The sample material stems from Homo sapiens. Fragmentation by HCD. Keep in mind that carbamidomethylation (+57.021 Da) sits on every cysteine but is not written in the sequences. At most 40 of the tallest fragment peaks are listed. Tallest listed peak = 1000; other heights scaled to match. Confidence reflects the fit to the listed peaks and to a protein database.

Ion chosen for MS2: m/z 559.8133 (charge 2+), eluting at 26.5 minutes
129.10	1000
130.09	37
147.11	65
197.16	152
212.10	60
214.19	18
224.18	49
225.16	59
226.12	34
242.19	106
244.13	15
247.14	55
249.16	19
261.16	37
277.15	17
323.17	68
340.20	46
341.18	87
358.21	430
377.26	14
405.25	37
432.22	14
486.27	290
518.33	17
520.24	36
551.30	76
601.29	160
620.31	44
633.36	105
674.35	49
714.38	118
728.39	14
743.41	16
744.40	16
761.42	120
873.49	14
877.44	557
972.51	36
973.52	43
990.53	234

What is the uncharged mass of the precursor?
The calculation (m/z − 1.00728) × 2 returns 1117.612 Da.

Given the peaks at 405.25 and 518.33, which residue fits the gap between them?
The gap equals 113.08 and corresponds to leucine or isoleucine (L/I), which has a residue mass of 113.08.

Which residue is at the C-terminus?
The residue is lysine (K).

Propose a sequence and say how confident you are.
KIYLDGAPNK, probability 0.99

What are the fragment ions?
129.10 y1-H2O, 130.09 y1-NH3, 147.11 y1, 212.10 PN internal, 214.19 a2, 224.18 b2-H2O, 225.16 b2-NH3, 226.12 GAP internal, 242.19 b2, 244.13 y2-NH3, 249.16 IY-CO internal, 261.16 y2, 277.15 IY internal, 340.20 y3-H2O, 341.18 y3-NH3, 358.21 y3, 377.26 a3, 405.25 b3, 486.27 y5, 518.33 b4, 551.30 parent-NH3++, 601.29 y6, 633.36 b5, 714.38 y7, 743.41 b7-H2O, 761.42 b7, 877.44 y8, 972.51 b9, 973.52 b9 iso1, 990.53 y9